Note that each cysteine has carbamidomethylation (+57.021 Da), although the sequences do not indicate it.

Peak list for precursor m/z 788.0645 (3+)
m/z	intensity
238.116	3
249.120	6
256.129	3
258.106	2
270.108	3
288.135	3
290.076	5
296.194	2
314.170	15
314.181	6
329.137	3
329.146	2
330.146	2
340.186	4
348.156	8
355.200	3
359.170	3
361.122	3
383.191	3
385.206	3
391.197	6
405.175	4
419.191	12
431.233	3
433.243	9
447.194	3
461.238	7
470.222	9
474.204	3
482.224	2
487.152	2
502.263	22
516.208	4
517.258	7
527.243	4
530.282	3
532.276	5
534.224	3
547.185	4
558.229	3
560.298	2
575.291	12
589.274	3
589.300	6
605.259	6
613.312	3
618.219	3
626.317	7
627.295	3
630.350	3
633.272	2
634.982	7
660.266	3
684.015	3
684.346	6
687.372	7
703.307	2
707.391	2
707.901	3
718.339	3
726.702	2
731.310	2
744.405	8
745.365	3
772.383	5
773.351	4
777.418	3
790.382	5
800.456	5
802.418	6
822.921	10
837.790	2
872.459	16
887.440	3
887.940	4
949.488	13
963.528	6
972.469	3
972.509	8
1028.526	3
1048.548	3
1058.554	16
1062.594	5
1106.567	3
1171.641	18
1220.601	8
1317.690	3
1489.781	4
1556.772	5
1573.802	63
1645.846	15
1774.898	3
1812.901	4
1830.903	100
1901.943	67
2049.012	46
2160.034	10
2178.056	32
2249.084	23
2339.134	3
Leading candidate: IAEFAGEACEIISVQGGKPTER
Probability correct: 99%
Lower-ranked matches: -
Formula: C101H164N28O35S; Monoisotopic mass: 2361.1635 Da; Mass error: +3.5 ppm; Bonds covered: 16 of 21; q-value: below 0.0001; Measured neutral mass: 2361.172 Da
Matched peaks: 258.106: int AGE, 314.170: b3, 329.146: int AGEA, 330.146: int AEF-H2O, 348.156: int AEF, 405.175: int EFAG, 419.191: int AEFA, 433.243: a4, 461.238: b4, 474.204: int ACEI, 502.263: y4, 532.276: b5, 589.300: b6, 630.350: y5, 687.372: y6, 707.391: y13^2, 718.339: b7, 744.405: y7, 822.921: y15^2, 872.459: y8, 887.440: y16^2, 887.940: y16^2+i, 1058.554: y10, 1171.641: y11, 1556.772: y14-NH3, 1573.802: y14, 1812.901: y17-H2O, 1830.903: y17, 1901.943: y18, 2049.012: y19, 2160.034: y20-H2O, 2178.056: y20, 2249.084: y21

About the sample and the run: Derived from Caulobacter vibrioides NA1000. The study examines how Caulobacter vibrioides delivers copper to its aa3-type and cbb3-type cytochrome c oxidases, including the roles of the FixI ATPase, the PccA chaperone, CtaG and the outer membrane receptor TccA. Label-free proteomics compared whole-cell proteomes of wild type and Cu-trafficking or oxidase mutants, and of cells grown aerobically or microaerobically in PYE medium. Conditions of this sample: strain: NA1000; material: whole cells. Digestion was done with trypsin. Instrument = timsTOF Pro.